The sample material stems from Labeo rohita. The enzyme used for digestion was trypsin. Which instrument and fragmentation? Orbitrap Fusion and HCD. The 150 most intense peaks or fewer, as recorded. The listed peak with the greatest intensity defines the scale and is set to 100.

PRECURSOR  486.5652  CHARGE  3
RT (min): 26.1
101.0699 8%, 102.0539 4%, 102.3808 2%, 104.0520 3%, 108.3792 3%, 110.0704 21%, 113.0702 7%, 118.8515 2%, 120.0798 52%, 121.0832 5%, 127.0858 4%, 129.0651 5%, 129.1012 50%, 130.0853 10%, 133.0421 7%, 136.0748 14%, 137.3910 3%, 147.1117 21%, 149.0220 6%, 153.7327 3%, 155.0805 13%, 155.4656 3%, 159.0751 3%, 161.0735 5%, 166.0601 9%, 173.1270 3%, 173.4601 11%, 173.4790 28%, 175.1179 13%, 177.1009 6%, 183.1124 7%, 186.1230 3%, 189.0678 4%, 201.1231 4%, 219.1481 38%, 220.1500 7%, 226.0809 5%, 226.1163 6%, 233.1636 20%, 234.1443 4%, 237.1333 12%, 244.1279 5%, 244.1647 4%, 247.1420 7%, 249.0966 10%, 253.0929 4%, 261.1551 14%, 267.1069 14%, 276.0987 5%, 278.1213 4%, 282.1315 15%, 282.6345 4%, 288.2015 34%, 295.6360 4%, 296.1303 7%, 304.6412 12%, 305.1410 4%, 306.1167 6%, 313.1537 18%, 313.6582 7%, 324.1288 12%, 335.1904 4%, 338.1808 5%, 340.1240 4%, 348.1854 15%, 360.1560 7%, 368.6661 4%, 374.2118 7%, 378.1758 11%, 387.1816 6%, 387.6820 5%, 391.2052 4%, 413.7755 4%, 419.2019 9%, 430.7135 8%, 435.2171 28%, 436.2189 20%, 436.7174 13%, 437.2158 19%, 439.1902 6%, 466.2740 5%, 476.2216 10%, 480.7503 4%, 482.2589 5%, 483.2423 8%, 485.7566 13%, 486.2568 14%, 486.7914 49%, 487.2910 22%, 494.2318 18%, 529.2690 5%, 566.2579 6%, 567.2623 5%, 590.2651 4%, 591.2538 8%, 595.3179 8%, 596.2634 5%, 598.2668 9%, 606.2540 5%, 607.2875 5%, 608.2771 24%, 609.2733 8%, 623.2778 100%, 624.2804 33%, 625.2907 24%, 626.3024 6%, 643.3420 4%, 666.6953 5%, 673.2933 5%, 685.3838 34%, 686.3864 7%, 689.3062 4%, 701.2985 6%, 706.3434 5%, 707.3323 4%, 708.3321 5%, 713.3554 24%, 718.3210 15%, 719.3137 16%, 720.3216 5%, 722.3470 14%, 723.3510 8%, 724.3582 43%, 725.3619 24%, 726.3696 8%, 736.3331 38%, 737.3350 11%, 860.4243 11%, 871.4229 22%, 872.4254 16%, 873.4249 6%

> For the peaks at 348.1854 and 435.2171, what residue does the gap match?
gap=87.0317; residue=serine (S); residue mass=87.0320

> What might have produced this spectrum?
EHGLGNQVGMSSNK
Match probability: 99%
Not ruled out: none found

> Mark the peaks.
101.07 → imm. Q
102.05 → a(1)
104.05 → imm. M
110.07 → imm. H
129.10 → y(1)-H2O
130.09 → y(1)-NH3
147.11 → y(1)
161.07 → GM-CO internal
189.07 → GM internal
244.13 → y(2)-NH3
249.10 → b(2)-H2O
261.16 → y(2)
267.11 → b(2)
276.10 → GMS internal
295.64 → b(6)-H2O++
296.13 → a(3)
304.64 → b(6)++
305.14 → b(6)++ isotope
306.12 → b(3)-H2O
324.13 → b(3)
348.19 → y(3)
360.16 → b(7)-NH3++
368.67 → b(7)++
419.20 → b(4)-H2O
435.22 → y(4)
437.22 → b(4)
476.22 → b(5)-H2O
494.23 → b(5)
566.26 → y(5)
567.26 → y(5) isotope
590.27 → b(6)-H2O
591.25 → b(6)-NH3
606.25 → y(6)-NH3
608.28 → b(6)
623.28 → y(6)
624.28 → y(6) isotope
718.32 → b(7)-H2O
719.31 → b(7)-NH3
720.32 → b(7)-NH3 isotope
722.35 → y(7)
723.35 → y(7) isotope
736.33 → b(7)
737.34 → b(7) isotope

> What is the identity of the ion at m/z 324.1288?
The ion b(3) gives the peak at m/z 324.1288; it corresponds to the first 3 residues (EHG), charge 1+.

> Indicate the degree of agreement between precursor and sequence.
The error is +0.6 ppm relative to the theoretical m/z of 486.5649.

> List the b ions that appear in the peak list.
b2, b3, b4, b5, b6 and b7.

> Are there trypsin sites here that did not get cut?
Missed sites: 0.